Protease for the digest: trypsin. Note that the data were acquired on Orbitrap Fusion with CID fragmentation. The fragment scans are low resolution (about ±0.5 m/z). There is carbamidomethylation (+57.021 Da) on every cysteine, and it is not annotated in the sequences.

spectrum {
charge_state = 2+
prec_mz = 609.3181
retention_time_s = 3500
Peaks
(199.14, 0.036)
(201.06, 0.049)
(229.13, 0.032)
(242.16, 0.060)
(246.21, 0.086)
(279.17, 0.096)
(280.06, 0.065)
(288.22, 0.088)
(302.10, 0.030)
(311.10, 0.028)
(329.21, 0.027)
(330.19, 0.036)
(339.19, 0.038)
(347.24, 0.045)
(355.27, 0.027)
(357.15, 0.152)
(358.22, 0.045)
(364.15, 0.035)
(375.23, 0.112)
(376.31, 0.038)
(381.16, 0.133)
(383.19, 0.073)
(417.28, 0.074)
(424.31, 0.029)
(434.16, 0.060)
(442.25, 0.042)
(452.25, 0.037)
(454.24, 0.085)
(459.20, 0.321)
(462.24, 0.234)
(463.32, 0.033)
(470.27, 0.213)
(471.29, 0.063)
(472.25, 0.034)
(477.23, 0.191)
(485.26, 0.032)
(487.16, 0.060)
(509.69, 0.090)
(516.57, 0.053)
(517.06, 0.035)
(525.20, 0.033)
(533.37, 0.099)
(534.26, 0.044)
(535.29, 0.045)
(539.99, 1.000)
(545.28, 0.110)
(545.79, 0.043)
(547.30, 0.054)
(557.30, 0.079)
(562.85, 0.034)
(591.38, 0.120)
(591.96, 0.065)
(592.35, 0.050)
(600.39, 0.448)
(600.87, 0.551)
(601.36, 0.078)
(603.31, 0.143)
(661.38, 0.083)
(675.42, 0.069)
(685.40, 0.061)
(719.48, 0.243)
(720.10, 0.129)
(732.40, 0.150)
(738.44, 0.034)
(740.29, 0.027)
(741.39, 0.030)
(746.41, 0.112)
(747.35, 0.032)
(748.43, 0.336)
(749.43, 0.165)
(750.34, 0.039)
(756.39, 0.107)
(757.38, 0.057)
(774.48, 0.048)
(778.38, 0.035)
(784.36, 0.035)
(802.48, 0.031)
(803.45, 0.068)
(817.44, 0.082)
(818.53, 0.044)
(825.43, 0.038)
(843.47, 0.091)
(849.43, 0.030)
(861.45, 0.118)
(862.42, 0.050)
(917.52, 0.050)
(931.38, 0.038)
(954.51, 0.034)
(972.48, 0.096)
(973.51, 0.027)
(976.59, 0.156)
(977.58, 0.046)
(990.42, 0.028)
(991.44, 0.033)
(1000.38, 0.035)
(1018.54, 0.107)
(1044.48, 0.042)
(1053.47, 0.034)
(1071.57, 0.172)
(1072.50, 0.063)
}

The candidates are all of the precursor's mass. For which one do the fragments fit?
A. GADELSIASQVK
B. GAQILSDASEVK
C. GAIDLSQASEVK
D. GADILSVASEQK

Answer: C

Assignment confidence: 99%
Annotated peaks: 229.13 -> y2-NH3; 242.16 -> b3; 246.21 -> y2; 329.21 -> a4; 339.19 -> b4-H2O; 357.15 -> b4; 375.23 -> y3; 376.31 -> y3 M+1; 442.25 -> a5; 452.25 -> b5-H2O; 462.24 -> y4; 463.32 -> y4 M+1; 470.27 -> b5; 471.29 -> b5 M+1; 533.37 -> y5; 534.26 -> y5 M+1; 545.28 -> y10 2+; 557.30 -> b6; 600.39 -> precursor-H2O 2+; 661.38 -> y6; 685.40 -> b7; 738.44 -> b8-H2O; 748.43 -> y7; 749.43 -> y7 M+1; 756.39 -> b8; 757.38 -> b8 M+1; 825.43 -> b9-H2O; 843.47 -> b9; 861.45 -> y8; 862.42 -> y8 M+1; 954.51 -> b10-H2O; 972.48 -> b10; 973.51 -> b10 M+1; 976.59 -> y9; 977.58 -> y9 M+1; 1053.47 -> b11-H2O; 1071.57 -> b11